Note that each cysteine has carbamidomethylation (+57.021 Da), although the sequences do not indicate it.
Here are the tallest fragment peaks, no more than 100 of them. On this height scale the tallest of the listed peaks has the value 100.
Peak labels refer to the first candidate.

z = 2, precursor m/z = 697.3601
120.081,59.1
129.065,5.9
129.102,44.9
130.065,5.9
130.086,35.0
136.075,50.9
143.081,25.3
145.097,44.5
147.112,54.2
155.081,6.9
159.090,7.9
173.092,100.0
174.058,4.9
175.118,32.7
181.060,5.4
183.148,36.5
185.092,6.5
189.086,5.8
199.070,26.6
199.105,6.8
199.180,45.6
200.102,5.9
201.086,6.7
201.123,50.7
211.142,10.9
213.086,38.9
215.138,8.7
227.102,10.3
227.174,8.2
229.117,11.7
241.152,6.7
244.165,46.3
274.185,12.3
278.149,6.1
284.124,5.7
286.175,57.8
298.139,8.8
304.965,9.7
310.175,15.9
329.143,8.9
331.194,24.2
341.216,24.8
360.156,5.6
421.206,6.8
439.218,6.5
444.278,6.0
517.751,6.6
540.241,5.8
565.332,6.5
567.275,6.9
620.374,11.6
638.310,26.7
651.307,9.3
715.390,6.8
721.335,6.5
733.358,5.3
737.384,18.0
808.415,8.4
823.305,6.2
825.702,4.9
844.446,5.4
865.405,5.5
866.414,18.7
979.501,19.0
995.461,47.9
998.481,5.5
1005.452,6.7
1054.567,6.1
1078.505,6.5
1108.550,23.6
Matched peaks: y1 +K = 147.112, y2 +Y = 310.175, y3 +E = 439.218, y4 +Q = 567.275, y5 +A = 638.310, y6 +V = 737.384, y7 +E = 866.414, y8 +E = 995.461, y9 +I = 1108.550, b2 +TA = 173.092, b3 +L = 286.175, y1-H2O = 129.102, y1-NH3 = 130.086, y3-H2O = 421.206, b2-H2O = 155.081, a2 = 145.097, int. LI-CO = 199.180, int. AQ = 200.102, int. EV-CO = 201.123, int. LI = 227.174, int. EV = 229.117, int. AQE = 329.143, immonium Y = 136.075
Putative peptide: TALIEEVAQEYK
Match confidence: 0.99
Mods: none; Elemental formula: C62H100N14O22; Explained intensity: 54%; Neutral mass: 1392.706 Da; Order taken from the database: T1-A2

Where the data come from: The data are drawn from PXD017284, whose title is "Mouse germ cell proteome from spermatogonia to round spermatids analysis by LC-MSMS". The sample material stems from Mus musculus. Experimental condition: material: male germ cells; fraction: fraction 1. Proteins were digested with trypsin. The instrument in this experiment was Q Exactive HF; ions were fragmented by HCD.